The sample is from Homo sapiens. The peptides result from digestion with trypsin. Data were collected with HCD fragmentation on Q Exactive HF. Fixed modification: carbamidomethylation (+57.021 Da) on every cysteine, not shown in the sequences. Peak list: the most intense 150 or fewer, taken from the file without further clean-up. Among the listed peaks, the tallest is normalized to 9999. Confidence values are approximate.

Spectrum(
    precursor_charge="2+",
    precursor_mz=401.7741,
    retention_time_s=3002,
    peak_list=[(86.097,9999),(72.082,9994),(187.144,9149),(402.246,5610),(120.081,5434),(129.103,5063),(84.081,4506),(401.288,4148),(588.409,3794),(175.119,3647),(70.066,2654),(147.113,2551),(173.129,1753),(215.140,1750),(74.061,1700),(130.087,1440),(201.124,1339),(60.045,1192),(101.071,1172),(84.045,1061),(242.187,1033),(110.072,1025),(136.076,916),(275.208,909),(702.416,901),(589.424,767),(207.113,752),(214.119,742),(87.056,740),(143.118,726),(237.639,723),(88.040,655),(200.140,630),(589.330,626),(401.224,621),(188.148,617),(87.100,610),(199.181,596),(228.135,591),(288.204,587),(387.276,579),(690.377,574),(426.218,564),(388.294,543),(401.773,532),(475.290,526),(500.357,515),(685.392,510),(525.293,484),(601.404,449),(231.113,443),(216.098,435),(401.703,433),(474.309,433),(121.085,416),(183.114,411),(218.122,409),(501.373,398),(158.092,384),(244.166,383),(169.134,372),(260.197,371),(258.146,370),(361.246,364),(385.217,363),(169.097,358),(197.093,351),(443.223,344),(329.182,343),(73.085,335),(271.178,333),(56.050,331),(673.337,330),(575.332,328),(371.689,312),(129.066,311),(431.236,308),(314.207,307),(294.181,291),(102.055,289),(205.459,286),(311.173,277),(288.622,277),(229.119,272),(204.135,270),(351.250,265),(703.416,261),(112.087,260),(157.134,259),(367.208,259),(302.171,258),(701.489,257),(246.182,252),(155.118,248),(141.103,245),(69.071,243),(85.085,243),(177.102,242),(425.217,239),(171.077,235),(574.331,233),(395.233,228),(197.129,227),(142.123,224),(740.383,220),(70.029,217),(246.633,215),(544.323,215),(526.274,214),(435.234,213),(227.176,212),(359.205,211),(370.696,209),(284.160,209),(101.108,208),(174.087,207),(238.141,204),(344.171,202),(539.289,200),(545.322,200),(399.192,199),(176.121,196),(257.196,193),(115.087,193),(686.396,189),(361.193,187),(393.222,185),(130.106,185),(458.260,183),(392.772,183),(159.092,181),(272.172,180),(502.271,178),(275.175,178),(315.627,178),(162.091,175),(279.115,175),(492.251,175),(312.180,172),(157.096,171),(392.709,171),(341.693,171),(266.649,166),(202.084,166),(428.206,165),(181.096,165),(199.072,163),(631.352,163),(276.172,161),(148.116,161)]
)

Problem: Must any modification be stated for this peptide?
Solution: Nope.

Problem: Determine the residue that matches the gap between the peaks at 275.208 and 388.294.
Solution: With a residue mass of 113.084, leucine or isoleucine (L/I) matches the gap of 113.086.

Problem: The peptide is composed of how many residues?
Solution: 7 residues long.

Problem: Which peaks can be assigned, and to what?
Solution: y1 147.113; y2 275.208; y3 388.294; y4 501.373; y5 588.409; y6 701.489; y6 2+ 351.250; b2 215.140; b3 302.171; y1-H2O 129.103; y1-NH3 130.087; y2-H2O 257.196; b2-H2O 197.129; b3-H2O 284.160; a1 74.061; a2 187.144; precursor-H2O 2+ 392.772; precursor 2+ 401.773; LSL internal 314.207; imm. S 60.045; imm. K-NH3 84.081; imm. L/I 86.097; imm. K 101.108; imm. K-NH3 M+1 85.085; imm. L/I M+1 87.100; y1-H2O M+1 130.106; y1 M+1 148.116; a2 M+1 188.148

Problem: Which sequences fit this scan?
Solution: TLSLLKK - 98%

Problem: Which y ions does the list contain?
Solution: y1, y2, y3, y4, y5 and y6.

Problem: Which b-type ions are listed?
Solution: b2 and b3.

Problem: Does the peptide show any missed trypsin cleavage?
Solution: 1 missed, following K6.

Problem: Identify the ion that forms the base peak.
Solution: The peak at m/z 86.097 is the ion imm. L/I, which here means the immonium ion of leucine or isoleucine.